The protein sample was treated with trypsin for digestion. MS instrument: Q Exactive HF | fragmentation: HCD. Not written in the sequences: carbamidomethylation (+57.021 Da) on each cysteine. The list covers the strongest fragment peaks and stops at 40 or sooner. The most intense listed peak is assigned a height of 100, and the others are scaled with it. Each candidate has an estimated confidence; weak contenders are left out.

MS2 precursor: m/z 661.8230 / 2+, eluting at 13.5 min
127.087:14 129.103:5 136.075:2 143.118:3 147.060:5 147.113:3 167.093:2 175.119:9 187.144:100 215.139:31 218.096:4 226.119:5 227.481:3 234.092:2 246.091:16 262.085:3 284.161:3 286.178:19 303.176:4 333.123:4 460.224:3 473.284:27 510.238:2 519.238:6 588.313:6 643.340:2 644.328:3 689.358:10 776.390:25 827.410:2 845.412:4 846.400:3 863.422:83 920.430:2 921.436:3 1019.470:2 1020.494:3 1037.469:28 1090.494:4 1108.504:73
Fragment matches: none made
Match: not identified
Observed mass: 1321.631 Da